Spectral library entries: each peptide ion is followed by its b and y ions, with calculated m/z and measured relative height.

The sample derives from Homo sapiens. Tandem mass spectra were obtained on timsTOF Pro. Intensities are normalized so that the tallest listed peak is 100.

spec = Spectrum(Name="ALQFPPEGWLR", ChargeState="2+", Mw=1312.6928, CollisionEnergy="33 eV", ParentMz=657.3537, ions=[(313.187, 47, "b3"), (460.255, 71, "b4"), (531.304, 56, "y4"), (757.399, 36, "y6"), (854.452, 79, "y7"), (1001.520, 100, "y8")])

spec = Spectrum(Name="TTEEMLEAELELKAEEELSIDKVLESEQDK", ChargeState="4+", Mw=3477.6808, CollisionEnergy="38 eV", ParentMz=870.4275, ions=[(461.188, 100, "b4"), (735.316, 58, "y6"), (848.400, 41, "y7"), (947.468, 15, "y8"), (1045.529, 87, "y18^2"), (1166.592, 44, "y20^2"), (1190.590, 12, "y10")])

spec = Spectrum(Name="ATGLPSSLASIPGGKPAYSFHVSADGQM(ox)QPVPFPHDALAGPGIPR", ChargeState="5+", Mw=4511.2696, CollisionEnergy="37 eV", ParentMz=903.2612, ions=[(343.198, 100, "b4"), (527.282, 8, "b6"), (596.352, 55, "y6"), (600.828, 66, "y12^2"), (667.389, 56, "y7"), (722.888, 44, "y14^2"), (780.473, 61, "y8"), (820.949, 38, "y16^2"), (1187.584, 40, "y23^2"), (1200.648, 45, "y12")])

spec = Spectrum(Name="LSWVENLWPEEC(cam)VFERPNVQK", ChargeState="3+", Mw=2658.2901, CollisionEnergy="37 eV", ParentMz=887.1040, ions=[(387.203, 70, "b3"), (486.271, 24, "b4"), (585.336, 45, "y5"), (615.314, 59, "b5"), (638.827, 92, "y10^2"), (703.348, 44, "y11^2"), (729.357, 32, "b6"), (741.437, 47, "y6"), (816.396, 100, "y13^2"), (842.441, 95, "b7"), (870.479, 92, "y7"), (909.436, 80, "y14^2"), (965.978, 78, "y15^2"), (1017.548, 38, "y8"), (1022.999, 79, "y16^2"), (1028.520, 25, "b8"), (1087.520, 100, "y17^2"), (1137.055, 64, "y18^2")])

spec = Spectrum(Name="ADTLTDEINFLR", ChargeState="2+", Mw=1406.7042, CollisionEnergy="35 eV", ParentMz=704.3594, ions=[(288.119, 32, "b3"), (288.203, 12, "y2"), (401.203, 20, "b4"), (435.271, 4, "y3"), (502.251, 14, "b5"), (549.314, 63, "y4"), (617.278, 14, "b6"), (662.398, 45, "y5"), (746.320, 41, "b7"), (791.441, 59, "y6"), (906.468, 64, "y7"), (1007.516, 100, "y8"), (1120.516, 5, "b10"), (1120.600, 16, "y9"), (1221.647, 5, "y10")])

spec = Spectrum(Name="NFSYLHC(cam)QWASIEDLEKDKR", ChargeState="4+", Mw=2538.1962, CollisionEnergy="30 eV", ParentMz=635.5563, ions=[(303.214, 100, "y2"), (418.241, 49, "y3"), (573.312, 99, "y9^2"), (675.378, 70, "y5"), (788.462, 40, "y6"), (1032.532, 47, "y8")])